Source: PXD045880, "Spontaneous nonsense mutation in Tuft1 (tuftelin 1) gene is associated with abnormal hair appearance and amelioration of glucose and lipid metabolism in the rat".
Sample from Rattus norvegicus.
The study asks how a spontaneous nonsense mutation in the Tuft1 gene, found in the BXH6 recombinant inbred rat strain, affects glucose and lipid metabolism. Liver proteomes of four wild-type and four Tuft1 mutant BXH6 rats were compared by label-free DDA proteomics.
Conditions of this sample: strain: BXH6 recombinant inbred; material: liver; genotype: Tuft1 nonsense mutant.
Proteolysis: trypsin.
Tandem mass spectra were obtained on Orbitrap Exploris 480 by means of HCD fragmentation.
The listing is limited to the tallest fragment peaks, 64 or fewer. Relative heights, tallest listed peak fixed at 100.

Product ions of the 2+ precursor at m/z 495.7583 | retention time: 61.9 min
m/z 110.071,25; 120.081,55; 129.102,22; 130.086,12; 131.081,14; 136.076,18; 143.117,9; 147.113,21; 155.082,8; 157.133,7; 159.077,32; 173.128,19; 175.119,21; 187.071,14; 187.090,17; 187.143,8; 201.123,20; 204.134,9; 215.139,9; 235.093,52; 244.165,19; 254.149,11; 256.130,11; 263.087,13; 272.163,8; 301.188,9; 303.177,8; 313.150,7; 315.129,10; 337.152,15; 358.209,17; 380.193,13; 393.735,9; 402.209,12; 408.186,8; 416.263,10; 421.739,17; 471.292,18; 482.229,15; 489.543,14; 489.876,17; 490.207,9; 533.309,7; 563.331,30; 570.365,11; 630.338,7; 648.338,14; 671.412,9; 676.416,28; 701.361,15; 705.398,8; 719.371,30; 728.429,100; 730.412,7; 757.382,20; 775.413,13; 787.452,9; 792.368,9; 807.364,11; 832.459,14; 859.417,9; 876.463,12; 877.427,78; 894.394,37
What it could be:
  LC[Methylthio]GTVLGGPK [firm, 99%]
Modifications: methylthio (MMTS) blocking on C2; Formula: C42H75N11O12S2; Calculated monoisotopic mass: 989.5038 Da; Explained intensity: 34%; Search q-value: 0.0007; Order not fixed by the main ion series: none
Labelled peaks:
m/z 110.071,25 ?; 120.081,55 ?; 129.102,22 y1-H2O; 130.086,12 y1-NH3; 131.081,14 ?; 136.076,18 ?; 143.117,9 ?; 147.113,21 y1; 155.082,8 ?; 157.133,7 ?; 159.077,32 ?; 173.128,19 ?; 175.119,21 ?; 187.071,14 ?; 187.090,17 ?; 187.143,8 ?; 201.123,20 ?; 204.134,9 ?; 215.139,9 ?; 235.093,52 a2; 244.165,19 y2; 254.149,11 ?; 256.130,11 ?; 263.087,13 b2; 272.163,8 ?; 301.188,9 y3; 303.177,8 ?; 313.150,7 ?; 315.129,10 ?; 337.152,15 ?; 358.209,17 y4; 380.193,13 ?; 393.735,9 ?; 402.209,12 ?; 408.186,8 ?; 416.263,10 ?; 421.739,17 ?; 471.292,18 y5; 482.229,15 ?; 489.543,14 ?; 489.876,17 ?; 490.207,9 ?; 533.309,7 ?; 563.331,30 ?; 570.365,11 y6; 630.338,7 ?; 648.338,14 ?; 671.412,9 y7; 676.416,28 ?; 701.361,15 ?; 705.398,8 ?; 719.371,30 ?; 728.429,100 y8; 730.412,7 ?; 757.382,20 ?; 775.413,13 ?; 787.452,9 ?; 792.368,9 ?; 807.364,11 ?; 832.459,14 ?; 859.417,9 y9-H2O; 876.463,12 ?; 877.427,78 y9; 894.394,37 ?